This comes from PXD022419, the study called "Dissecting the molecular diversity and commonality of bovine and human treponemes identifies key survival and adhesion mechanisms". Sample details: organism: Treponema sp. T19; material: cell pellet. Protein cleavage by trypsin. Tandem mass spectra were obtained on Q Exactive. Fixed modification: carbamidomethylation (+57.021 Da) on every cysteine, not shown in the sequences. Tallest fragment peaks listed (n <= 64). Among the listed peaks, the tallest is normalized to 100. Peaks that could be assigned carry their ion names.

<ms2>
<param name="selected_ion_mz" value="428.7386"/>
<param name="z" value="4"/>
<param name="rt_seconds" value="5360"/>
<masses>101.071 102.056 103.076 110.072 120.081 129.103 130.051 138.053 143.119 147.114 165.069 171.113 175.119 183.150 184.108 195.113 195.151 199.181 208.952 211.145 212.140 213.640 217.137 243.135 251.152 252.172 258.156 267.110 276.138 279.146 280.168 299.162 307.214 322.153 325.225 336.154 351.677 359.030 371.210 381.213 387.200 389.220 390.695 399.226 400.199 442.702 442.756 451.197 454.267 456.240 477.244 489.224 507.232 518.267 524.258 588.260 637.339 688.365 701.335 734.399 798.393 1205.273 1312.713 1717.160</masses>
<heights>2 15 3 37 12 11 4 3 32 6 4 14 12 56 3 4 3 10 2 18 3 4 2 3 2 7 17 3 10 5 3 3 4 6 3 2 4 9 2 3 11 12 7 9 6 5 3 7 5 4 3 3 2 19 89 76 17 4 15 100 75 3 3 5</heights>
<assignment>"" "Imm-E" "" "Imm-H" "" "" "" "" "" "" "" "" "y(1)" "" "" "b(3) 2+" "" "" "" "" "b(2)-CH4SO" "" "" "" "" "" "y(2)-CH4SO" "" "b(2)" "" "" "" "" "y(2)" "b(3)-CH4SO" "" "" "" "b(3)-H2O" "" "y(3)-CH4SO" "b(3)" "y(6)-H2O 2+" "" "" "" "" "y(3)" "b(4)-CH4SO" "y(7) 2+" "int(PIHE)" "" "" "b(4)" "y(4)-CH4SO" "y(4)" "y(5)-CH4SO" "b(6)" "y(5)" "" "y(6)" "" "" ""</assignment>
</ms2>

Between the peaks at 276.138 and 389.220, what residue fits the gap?
The difference is 113.082, which corresponds to leucine or isoleucine (L/I), residue mass 113.084.

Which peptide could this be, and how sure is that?
M(ox)KLELGIIPIHEM(ox)R - 99%